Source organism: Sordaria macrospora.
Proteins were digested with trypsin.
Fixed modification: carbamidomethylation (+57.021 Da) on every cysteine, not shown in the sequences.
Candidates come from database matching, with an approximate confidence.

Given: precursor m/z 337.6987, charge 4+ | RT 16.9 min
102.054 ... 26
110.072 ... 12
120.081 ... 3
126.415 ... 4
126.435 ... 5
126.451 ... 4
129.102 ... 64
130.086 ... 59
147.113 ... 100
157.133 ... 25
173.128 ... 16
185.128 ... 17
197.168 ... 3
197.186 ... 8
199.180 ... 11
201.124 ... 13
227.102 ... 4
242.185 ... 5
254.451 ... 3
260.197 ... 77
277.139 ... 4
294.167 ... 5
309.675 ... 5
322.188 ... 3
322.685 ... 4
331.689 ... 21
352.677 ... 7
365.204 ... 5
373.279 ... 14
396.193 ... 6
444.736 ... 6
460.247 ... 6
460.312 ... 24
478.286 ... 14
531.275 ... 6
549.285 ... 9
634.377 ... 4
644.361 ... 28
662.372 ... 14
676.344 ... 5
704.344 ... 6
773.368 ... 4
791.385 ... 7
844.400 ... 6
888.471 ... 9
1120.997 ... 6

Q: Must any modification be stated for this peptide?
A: No modification to report.

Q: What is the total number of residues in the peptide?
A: The peptide has 12 residues.

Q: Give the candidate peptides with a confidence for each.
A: IAHRPSPESLIK
Assignment confidence: 0.99

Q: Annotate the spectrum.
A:
immonium E: 102.054
immonium H: 110.072
y1-H2O: 129.102
y1-NH3: 130.086
y1: 147.113
a2: 157.133
int SL-CO: 173.128
b2: 185.128
int SL: 201.124
int PE: 227.102
y2-H2O: 242.185
y2: 260.197
int HR: 294.167
b3: 322.188
b6-H2O²⁺: 322.685
b6²⁺: 331.689
int AHR: 365.204
y3: 373.279
b8²⁺: 444.736
y4: 460.312
b4: 478.286
a6: 634.377
b6-H2O: 644.361
b6: 662.372
b8: 888.471

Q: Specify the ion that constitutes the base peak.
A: For m/z 147.113, the assignment is y1: the last residue (K), charge 1+.

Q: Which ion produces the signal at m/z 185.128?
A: The peak at m/z 185.128 is assigned to b2, which represents the first 2 residues (IA), charge 1+.